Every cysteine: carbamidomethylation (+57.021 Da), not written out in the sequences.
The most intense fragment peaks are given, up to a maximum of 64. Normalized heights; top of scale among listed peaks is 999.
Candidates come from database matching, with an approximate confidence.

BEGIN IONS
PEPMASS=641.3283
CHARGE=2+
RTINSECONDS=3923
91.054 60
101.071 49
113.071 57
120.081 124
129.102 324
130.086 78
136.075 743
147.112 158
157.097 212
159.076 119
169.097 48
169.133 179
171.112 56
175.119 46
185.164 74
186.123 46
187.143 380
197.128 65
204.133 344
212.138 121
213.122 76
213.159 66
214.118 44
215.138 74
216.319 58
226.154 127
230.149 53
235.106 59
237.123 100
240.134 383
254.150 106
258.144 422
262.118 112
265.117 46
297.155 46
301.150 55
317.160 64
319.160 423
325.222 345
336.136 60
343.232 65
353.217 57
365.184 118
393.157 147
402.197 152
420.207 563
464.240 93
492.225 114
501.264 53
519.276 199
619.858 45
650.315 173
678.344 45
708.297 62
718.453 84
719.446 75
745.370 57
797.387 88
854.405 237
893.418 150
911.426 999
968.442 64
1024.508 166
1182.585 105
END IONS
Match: VGTIGGFMVTN(deam)GK
P(correct): 99%
Elemental formula: C56H92N14O18S
Calculated mass: 1280.6435 Da
Mass error: -1.1 ppm
Explained intensity: 67%
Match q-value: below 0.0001
Measured neutral mass: 1280.642 Da
Stretches of unproven order: none
Labelled peaks:
- 120.081: imm(F)
- 129.102: a2
- 130.086: y1-NH3
- 147.112: y1
- 157.097: b2
- 159.076: internal-GT
- 171.112: internal-IG
- 186.123: y2-H2O
- 187.143: internal-TI-CO
- 197.128: internal-TI-H2O
- 204.133: y2
- 215.138: internal-TI
- 230.149: a3
- 240.134: b3-H2O
- 258.144: b3
- 262.118: internal-GGF
- 301.150: y3-H2O
- 319.160: y3
- 336.136: internal-GFM
- 353.217: b4-H2O
- 393.157: internal-GGFM
- 402.197: y4-H2O
- 420.207: y4
- 501.264: y5-H2O
- 519.276: y5
- 650.315: y6
- 745.370: b8-H2O
- 797.387: y7
- 854.405: y8
- 893.418: y9-H2O
- 911.426: y9
- 1024.508: y10
- 1182.585: y12

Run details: The analysed material came from Streptococcus mutans serotype C. Conditions of this sample: material: cytoplasmic membrane; medium: Terleckyj defined medium; genotype: srtA deletion. Proteolytic enzyme: trypsin. MS used: Q Exactive HF.